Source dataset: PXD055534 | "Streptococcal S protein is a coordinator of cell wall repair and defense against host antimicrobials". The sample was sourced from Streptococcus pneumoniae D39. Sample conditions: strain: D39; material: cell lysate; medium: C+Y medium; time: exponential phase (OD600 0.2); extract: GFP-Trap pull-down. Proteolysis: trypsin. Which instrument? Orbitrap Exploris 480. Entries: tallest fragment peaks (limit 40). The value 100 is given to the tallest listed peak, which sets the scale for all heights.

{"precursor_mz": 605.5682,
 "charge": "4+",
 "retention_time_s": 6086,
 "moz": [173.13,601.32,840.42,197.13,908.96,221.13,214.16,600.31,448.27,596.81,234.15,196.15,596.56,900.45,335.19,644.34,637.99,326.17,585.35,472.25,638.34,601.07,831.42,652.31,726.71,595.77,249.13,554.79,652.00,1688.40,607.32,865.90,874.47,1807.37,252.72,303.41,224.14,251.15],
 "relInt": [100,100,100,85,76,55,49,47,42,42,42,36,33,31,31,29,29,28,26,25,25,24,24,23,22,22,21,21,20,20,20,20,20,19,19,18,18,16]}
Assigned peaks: [(601.32, "p-NH3++++"), (840.42, "y14++"), (908.96, "y15++"), (221.13, "internal TF-CO"), (214.16, "a2"), (448.27, "y4"), (234.15, "y2"), (900.45, "y15-NH3++"), (335.19, "y3"), (326.17, "b3-NH3"), (585.35, "b5-H2O"), (472.25, "b4-H2O"), (601.07, "p-H2O++++"), (831.42, "y14-H2O++"), (726.71, "y18+++"), (249.13, "internal TF"), (554.79, "y9++"), (224.14, "b2-H2O"), (251.15, "internal IH")]
Match: QITFIHTEELVERYPDLTSK
Estimated probability: 0.90
Not ruled out: none
Modified residues: none
Chemical formula: C109H171N27O35
Calculated monoisotopic mass: 2418.2431 Da
Explained intensity: 55%
Cleavages seen: 7 of 19
Protein: Aspartate--ammonia ligase (asnA, Q04IJ8)
Location: 164-183